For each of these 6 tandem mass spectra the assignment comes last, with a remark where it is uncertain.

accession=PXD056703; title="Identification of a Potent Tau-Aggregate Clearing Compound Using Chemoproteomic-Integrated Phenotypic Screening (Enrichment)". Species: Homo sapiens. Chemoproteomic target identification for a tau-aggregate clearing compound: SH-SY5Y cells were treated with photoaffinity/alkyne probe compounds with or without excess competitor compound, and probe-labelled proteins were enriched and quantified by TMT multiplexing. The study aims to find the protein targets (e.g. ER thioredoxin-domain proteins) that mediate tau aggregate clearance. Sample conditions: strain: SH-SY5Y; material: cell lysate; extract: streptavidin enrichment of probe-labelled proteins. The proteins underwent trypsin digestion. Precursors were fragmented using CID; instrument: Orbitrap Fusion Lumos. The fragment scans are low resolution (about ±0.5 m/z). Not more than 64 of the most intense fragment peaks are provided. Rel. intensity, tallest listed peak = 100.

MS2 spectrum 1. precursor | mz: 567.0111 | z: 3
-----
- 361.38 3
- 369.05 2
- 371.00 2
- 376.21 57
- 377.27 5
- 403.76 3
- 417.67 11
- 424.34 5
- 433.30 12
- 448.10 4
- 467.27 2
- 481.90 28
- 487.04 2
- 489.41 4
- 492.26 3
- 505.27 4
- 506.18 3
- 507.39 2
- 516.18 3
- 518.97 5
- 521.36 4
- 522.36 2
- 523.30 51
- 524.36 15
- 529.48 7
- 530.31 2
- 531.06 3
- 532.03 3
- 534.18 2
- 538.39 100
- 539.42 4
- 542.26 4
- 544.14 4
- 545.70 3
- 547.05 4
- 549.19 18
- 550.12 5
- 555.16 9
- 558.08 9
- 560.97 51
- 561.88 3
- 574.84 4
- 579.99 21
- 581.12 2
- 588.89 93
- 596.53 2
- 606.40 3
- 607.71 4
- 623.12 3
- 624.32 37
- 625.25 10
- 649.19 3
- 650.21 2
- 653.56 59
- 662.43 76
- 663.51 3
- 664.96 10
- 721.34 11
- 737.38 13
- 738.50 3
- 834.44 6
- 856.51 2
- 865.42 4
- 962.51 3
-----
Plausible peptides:
1. K[+229.1629]YEAIQLTFK[+229.1629], medium, 80%
2. [+229.1629]-KYEAIQLTFK[+229.1629], very low, 15%
These differ only in where the modification sits.
Observed mass: 1698.011 Da
Labelled peaks (top candidate):
-----
- 361.38 3 "n/a"
- 369.05 2 "n/a"
- 371.00 2 "n/a"
- 376.21 57 "y1"
- 377.27 5 "y1 isotope"
- 403.76 3 "n/a"
- 417.67 11 "b5^2"
- 424.34 5 "n/a"
- 433.30 12 "y5^2"
- 448.10 4 "n/a"
- 467.27 2 "n/a"
- 481.90 28 "b6^2"
- 487.04 2 "n/a"
- 489.41 4 "n/a"
- 492.26 3 "n/a"
- 505.27 4 "y2-H2O"
- 506.18 3 "n/a"
- 507.39 2 "n/a"
- 516.18 3 "n/a"
- 518.97 5 "n/a"
- 521.36 4 "b2"
- 522.36 2 "n/a"
- 523.30 51 "y2"
- 524.36 15 "y2 isotope"
- 529.48 7 "n/a"
- 530.31 2 "n/a"
- 531.06 3 "n/a"
- 532.03 3 "n/a"
- 534.18 2 "n/a"
- 538.39 100 "b7^2"
- 539.42 4 "n/a"
- 542.26 4 "n/a"
- 544.14 4 "n/a"
- 545.70 3 "n/a"
- 547.05 4 "n/a"
- 549.19 18 "n/a"
- 550.12 5 "n/a"
- 555.16 9 "n/a"
- 558.08 9 "n/a"
- 560.97 51 "prec-H2O^3"
- 561.88 3 "n/a"
- 574.84 4 "n/a"
- 579.99 21 "b8-H2O^2"
- 581.12 2 "n/a"
- 588.89 93 "b8^2"
- 596.53 2 "n/a"
- 606.40 3 "n/a"
- 607.71 4 "n/a"
- 623.12 3 "n/a"
- 624.32 37 "y3"
- 625.25 10 "y3 isotope"
- 649.19 3 "n/a"
- 650.21 2 "n/a"
- 653.56 59 "b9-H2O^2"
- 662.43 76 "b9^2"
- 663.51 3 "n/a"
- 664.96 10 "n/a"
- 721.34 11 "b4"
- 737.38 13 "y4"
- 738.50 3 "y4 isotope"
- 834.44 6 "b5"
- 856.51 2 "n/a"
- 865.42 4 "y5"
- 962.51 3 "b6"
-----

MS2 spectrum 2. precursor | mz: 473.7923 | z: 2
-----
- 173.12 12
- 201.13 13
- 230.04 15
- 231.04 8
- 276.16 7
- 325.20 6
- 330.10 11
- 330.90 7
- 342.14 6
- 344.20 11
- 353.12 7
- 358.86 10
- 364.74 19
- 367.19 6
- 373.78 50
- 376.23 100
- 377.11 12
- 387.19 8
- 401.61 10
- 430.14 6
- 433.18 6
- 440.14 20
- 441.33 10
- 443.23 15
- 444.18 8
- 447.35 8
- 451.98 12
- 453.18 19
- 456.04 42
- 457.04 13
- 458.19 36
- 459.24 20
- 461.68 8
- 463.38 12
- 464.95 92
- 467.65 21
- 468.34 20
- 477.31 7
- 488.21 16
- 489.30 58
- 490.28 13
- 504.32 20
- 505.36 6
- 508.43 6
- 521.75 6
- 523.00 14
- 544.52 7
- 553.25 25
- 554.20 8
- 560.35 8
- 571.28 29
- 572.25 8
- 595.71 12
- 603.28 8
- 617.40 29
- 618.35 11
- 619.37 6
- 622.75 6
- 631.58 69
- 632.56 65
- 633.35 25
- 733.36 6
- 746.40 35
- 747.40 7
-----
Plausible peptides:
1. TVEGALK[+229.1629], fairly high, 95%
Formula: C39[13C]4H76N9[15N]O13; Observed mass: 945.570 Da
Labelled peaks:
-----
- 173.12 12 "a2"
- 201.13 13 "b2"
- 230.04 15 "n/a"
- 231.04 8 "n/a"
- 276.16 7 "n/a"
- 325.20 6 "n/a"
- 330.10 11 "b3"
- 330.90 7 "n/a"
- 342.14 6 "n/a"
- 344.20 11 "n/a"
- 353.12 7 "n/a"
- 358.86 10 "n/a"
- 364.74 19 "n/a"
- 367.19 6 "n/a"
- 373.78 50 "y5^2"
- 376.23 100 "y1"
- 377.11 12 "y1 isotope"
- 387.19 8 "b4"
- 401.61 10 "n/a"
- 430.14 6 "n/a"
- 433.18 6 "n/a"
- 440.14 20 "b5-H2O"
- 441.33 10 "n/a"
- 443.23 15 "n/a"
- 444.18 8 "n/a"
- 447.35 8 "n/a"
- 451.98 12 "n/a"
- 453.18 19 "n/a"
- 456.04 42 "n/a"
- 457.04 13 "n/a"
- 458.19 36 "b5"
- 459.24 20 "n/a"
- 461.68 8 "n/a"
- 463.38 12 "n/a"
- 464.95 92 "prec-H2O^2"
- 467.65 21 "n/a"
- 468.34 20 "n/a"
- 477.31 7 "n/a"
- 488.21 16 "n/a"
- 489.30 58 "y2"
- 490.28 13 "y2 isotope"
- 504.32 20 "n/a"
- 505.36 6 "n/a"
- 508.43 6 "n/a"
- 521.75 6 "n/a"
- 523.00 14 "n/a"
- 544.52 7 "n/a"
- 553.25 25 "b6-H2O"
- 554.20 8 "b6-H2O isotope"
- 560.35 8 "y3"
- 571.28 29 "b6"
- 572.25 8 "b6 isotope"
- 595.71 12 "n/a"
- 603.28 8 "n/a"
- 617.40 29 "y4"
- 618.35 11 "y4 isotope"
- 619.37 6 "n/a"
- 622.75 6 "n/a"
- 631.58 69 "n/a"
- 632.56 65 "n/a"
- 633.35 25 "n/a"
- 733.36 6 "n/a"
- 746.40 35 "y5"
- 747.40 7 "y5 isotope"
-----

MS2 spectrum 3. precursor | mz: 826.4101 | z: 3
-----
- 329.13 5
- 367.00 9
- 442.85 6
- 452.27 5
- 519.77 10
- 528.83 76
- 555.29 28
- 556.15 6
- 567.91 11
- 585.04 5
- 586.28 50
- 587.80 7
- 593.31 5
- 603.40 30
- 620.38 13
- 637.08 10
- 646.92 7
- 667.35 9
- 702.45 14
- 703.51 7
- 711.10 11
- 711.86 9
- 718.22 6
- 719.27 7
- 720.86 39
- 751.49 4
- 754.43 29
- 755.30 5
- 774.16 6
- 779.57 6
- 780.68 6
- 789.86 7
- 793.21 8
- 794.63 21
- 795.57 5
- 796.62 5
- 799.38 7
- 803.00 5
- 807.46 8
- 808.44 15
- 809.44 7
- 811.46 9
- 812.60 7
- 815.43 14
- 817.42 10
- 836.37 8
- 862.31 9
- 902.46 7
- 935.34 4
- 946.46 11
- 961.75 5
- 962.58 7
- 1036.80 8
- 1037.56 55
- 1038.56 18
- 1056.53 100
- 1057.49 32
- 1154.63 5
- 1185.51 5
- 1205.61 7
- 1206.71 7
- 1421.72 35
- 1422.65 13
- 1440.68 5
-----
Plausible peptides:
1. [+229.1629]-AN[+0.9840]GLPAGPEPASEPGSPYPEGPR, fairly high, 95%
Formula: C106[13C]4H166N27[15N]O37; Observed mass: 2476.208 Da
Labelled peaks:
-----
- 329.13 5 "y3"
- 367.00 9 "n/a"
- 442.85 6 "n/a"
- 452.27 5 "n/a"
- 519.77 10 "n/a"
- 528.83 76 "y10^2"
- 555.29 28 "y5"
- 556.15 6 "y5 isotope"
- 567.91 11 "b10^2"
- 585.04 5 "n/a"
- 586.28 50 "b4"
- 587.80 7 "n/a"
- 593.31 5 "y11^2"
- 603.40 30 "b11^2"
- 620.38 13 "n/a"
- 637.08 10 "y12^2"
- 646.92 7 "b12^2"
- 667.35 9 "n/a"
- 702.45 14 "b13-H2O^2"
- 703.51 7 "n/a"
- 711.10 11 "n/a"
- 711.86 9 "n/a"
- 718.22 6 "y6"
- 719.27 7 "n/a"
- 720.86 39 "y14^2"
- 751.49 4 "n/a"
- 754.43 29 "b6"
- 755.30 5 "b6 isotope"
- 774.16 6 "n/a"
- 779.57 6 "b15-H2O^2"
- 780.68 6 "n/a"
- 789.86 7 "n/a"
- 793.21 8 "n/a"
- 794.63 21 "n/a"
- 795.57 5 "n/a"
- 796.62 5 "n/a"
- 799.38 7 "n/a"
- 803.00 5 "n/a"
- 807.46 8 "n/a"
- 808.44 15 "n/a"
- 809.44 7 "n/a"
- 811.46 9 "b7"
- 812.60 7 "n/a"
- 815.43 14 "y7"
- 817.42 10 "n/a"
- 836.37 8 "n/a"
- 862.31 9 "y17^2"
- 902.46 7 "y8"
- 935.34 4 "n/a"
- 946.46 11 "y19^2"
- 961.75 5 "n/a"
- 962.58 7 "n/a"
- 1036.80 8 "n/a"
- 1037.56 55 "b9"
- 1038.56 18 "b9 isotope"
- 1056.53 100 "y10"
- 1057.49 32 "y10 isotope"
- 1154.63 5 "n/a"
- 1185.51 5 "y11"
- 1205.61 7 "b11"
- 1206.71 7 "n/a"
- 1421.72 35 "b13"
- 1422.65 13 "b13 isotope"
- 1440.68 5 "y14"
-----

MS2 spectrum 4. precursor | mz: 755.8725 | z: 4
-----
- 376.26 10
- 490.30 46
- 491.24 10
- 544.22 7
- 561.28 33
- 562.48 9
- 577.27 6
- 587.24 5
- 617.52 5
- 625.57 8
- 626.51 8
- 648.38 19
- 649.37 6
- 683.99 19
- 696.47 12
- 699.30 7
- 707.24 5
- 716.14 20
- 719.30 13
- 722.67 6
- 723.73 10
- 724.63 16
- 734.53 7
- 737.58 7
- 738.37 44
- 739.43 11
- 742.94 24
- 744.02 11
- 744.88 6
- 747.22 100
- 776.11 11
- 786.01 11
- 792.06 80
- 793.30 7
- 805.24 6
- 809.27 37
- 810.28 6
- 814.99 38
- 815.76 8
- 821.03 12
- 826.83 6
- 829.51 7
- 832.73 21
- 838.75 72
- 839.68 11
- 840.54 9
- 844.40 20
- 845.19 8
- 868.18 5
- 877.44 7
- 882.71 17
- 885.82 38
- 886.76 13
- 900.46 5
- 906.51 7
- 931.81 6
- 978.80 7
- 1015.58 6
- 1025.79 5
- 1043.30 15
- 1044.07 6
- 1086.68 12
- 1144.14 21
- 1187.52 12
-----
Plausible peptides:
1. AIAHYEQSADYYK[+229.1629]GEESNSSANK[+229.1629], high, 99%
Formula: C125[13C]8H200N32[15N]2O46; Observed mass: 3019.461 Da
Labelled peaks:
-----
- 376.26 10 "y1"
- 490.30 46 "y2"
- 491.24 10 "y2 isotope"
- 544.22 7 "n/a"
- 561.28 33 "y3"
- 562.48 9 "y3 isotope"
- 577.27 6 "n/a"
- 587.24 5 "n/a"
- 617.52 5 "n/a"
- 625.57 8 "n/a"
- 626.51 8 "y10^2"
- 648.38 19 "y4"
- 649.37 6 "y4 isotope"
- 683.99 19 "n/a"
- 696.47 12 "n/a"
- 699.30 7 "n/a"
- 707.24 5 "n/a"
- 716.14 20 "n/a"
- 719.30 13 "n/a"
- 722.67 6 "n/a"
- 723.73 10 "n/a"
- 724.63 16 "n/a"
- 734.53 7 "n/a"
- 737.58 7 "n/a"
- 738.37 44 "n/a"
- 739.43 11 "n/a"
- 742.94 24 "n/a"
- 744.02 11 "n/a"
- 744.88 6 "n/a"
- 747.22 100 "n/a"
- 776.11 11 "n/a"
- 786.01 11 "n/a"
- 792.06 80 "b19^3"
- 793.30 7 "n/a"
- 805.24 6 "y11^2"
- 809.27 37 "n/a"
- 810.28 6 "n/a"
- 814.99 38 "n/a"
- 815.76 8 "n/a"
- 821.03 12 "b20^3"
- 826.83 6 "n/a"
- 829.51 7 "n/a"
- 832.73 21 "n/a"
- 838.75 72 "n/a"
- 839.68 11 "n/a"
- 840.54 9 "n/a"
- 844.40 20 "n/a"
- 845.19 8 "n/a"
- 868.18 5 "n/a"
- 877.44 7 "n/a"
- 882.71 17 "b22^3"
- 885.82 38 "b13^2"
- 886.76 13 "n/a"
- 900.46 5 "b8"
- 906.51 7 "n/a"
- 931.81 6 "n/a"
- 978.80 7 "n/a"
- 1015.58 6 "n/a"
- 1025.79 5 "y14^2"
- 1043.30 15 "b16^2"
- 1044.07 6 "n/a"
- 1086.68 12 "b17^2"
- 1144.14 21 "n/a"
- 1187.52 12 "b19^2"
-----

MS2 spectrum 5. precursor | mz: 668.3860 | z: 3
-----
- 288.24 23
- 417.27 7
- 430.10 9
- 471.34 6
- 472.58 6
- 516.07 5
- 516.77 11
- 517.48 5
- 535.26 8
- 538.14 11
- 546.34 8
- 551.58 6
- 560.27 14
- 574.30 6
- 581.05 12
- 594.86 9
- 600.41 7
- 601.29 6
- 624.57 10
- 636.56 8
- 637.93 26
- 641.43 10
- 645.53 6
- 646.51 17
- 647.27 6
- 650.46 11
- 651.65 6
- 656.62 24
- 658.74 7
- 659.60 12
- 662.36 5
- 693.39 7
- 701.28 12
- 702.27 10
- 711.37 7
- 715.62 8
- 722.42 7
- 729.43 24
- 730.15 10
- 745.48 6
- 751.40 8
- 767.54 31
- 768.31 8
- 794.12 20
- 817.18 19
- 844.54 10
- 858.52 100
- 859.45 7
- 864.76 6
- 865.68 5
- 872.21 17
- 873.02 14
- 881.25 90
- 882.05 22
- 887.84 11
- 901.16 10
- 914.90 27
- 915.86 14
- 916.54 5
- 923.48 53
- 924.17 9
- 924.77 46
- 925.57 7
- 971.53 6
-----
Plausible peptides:
1. K[+229.1629]LEELEK[+229.1629]EEELR, fairly high, 85%
2. [+229.1629]-KLEELEK[+229.1629]EEELR, very low, 10%
These differ only in where the modification sits.
Formula: C82[13C]8H153N19[15N]2O29; Observed mass: 2002.136 Da
Labelled peaks (top candidate):
-----
- 288.24 23 "y2"
- 417.27 7 "y3"
- 430.10 9 "n/a"
- 471.34 6 "b2"
- 472.58 6 "n/a"
- 516.07 5 "n/a"
- 516.77 11 "y6^2"
- 517.48 5 "n/a"
- 535.26 8 "n/a"
- 538.14 11 "n/a"
- 546.34 8 "y4"
- 551.58 6 "n/a"
- 560.27 14 "n/a"
- 574.30 6 "n/a"
- 581.05 12 "n/a"
- 594.86 9 "n/a"
- 600.41 7 "b3"
- 601.29 6 "n/a"
- 624.57 10 "n/a"
- 636.56 8 "n/a"
- 637.93 26 "y8^2"
- 641.43 10 "n/a"
- 645.53 6 "n/a"
- 646.51 17 "n/a"
- 647.27 6 "n/a"
- 650.46 11 "n/a"
- 651.65 6 "n/a"
- 656.62 24 "n/a"
- 658.74 7 "n/a"
- 659.60 12 "n/a"
- 662.36 5 "n/a"
- 693.39 7 "n/a"
- 701.28 12 "n/a"
- 702.27 10 "n/a"
- 711.37 7 "b4-H2O"
- 715.62 8 "n/a"
- 722.42 7 "n/a"
- 729.43 24 "b4 or b8^2"
- 730.15 10 "n/a"
- 745.48 6 "n/a"
- 751.40 8 "n/a"
- 767.54 31 "n/a"
- 768.31 8 "n/a"
- 794.12 20 "b9^2"
- 817.18 19 "n/a"
- 844.54 10 "n/a"
- 858.52 100 "b10^2"
- 859.45 7 "n/a"
- 864.76 6 "n/a"
- 865.68 5 "n/a"
- 872.21 17 "n/a"
- 873.02 14 "n/a"
- 881.25 90 "n/a"
- 882.05 22 "n/a"
- 887.84 11 "n/a"
- 901.16 10 "n/a"
- 914.90 27 "b11^2"
- 915.86 14 "n/a"
- 916.54 5 "n/a"
- 923.48 53 "n/a"
- 924.17 9 "n/a"
- 924.77 46 "n/a"
- 925.57 7 "n/a"
- 971.53 6 "b6"
-----

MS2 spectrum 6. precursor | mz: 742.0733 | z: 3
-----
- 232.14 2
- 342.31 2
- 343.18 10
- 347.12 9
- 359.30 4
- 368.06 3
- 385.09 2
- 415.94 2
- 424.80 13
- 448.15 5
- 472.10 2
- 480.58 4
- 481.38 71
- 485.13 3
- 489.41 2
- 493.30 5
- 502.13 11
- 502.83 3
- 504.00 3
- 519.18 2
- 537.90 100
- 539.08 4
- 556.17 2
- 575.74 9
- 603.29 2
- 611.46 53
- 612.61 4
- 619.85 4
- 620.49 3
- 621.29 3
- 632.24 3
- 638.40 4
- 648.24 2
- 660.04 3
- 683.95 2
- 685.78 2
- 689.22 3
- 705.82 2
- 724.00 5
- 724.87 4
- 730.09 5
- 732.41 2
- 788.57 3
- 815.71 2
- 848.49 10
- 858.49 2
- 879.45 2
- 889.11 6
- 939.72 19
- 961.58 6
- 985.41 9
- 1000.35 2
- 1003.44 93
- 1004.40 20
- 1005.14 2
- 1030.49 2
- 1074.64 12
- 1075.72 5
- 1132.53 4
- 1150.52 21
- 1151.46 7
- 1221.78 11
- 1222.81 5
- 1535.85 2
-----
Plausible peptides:
1. [+229.1629]-LPPTPLLLFPEEEATN[+0.9840]GR, high, 98%
Formula: C99[13C]4H163N22[15N]O31; Observed mass: 2223.198 Da
Labelled peaks:
-----
- 232.14 2 "y2"
- 342.31 2 "n/a"
- 343.18 10 "b1"
- 347.12 9 "y3"
- 359.30 4 "n/a"
- 368.06 3 "n/a"
- 385.09 2 "n/a"
- 415.94 2 "n/a"
- 424.80 13 "b6^2"
- 448.15 5 "y4"
- 472.10 2 "n/a"
- 480.58 4 "n/a"
- 481.38 71 "b7^2"
- 485.13 3 "n/a"
- 489.41 2 "n/a"
- 493.30 5 "y9-H2O^2"
- 502.13 11 "y9^2"
- 502.83 3 "n/a"
- 504.00 3 "n/a"
- 519.18 2 "y5"
- 537.90 100 "b8^2"
- 539.08 4 "n/a"
- 556.17 2 "n/a"
- 575.74 9 "y10^2"
- 603.29 2 "n/a"
- 611.46 53 "b9^2"
- 612.61 4 "n/a"
- 619.85 4 "n/a"
- 620.49 3 "n/a"
- 621.29 3 "n/a"
- 632.24 3 "y11^2"
- 638.40 4 "b4"
- 648.24 2 "y6"
- 660.04 3 "b10^2"
- 683.95 2 "n/a"
- 685.78 2 "n/a"
- 689.22 3 "n/a"
- 705.82 2 "n/a"
- 724.00 5 "n/a"
- 724.87 4 "n/a"
- 730.09 5 "n/a"
- 732.41 2 "n/a"
- 788.57 3 "n/a"
- 815.71 2 "n/a"
- 848.49 10 "b6"
- 858.49 2 "n/a"
- 879.45 2 "n/a"
- 889.11 6 "b14^2"
- 939.72 19 "b15^2"
- 961.58 6 "b7"
- 985.41 9 "y9-H2O"
- 1000.35 2 "n/a"
- 1003.44 93 "y9"
- 1004.40 20 "y9 isotope"
- 1005.14 2 "n/a"
- 1030.49 2 "n/a"
- 1074.64 12 "b8"
- 1075.72 5 "b8 isotope"
- 1132.53 4 "y10-H2O"
- 1150.52 21 "y10"
- 1151.46 7 "y10 isotope"
- 1221.78 11 "b9"
- 1222.81 5 "b9 isotope"
- 1535.85 2 "n/a"
-----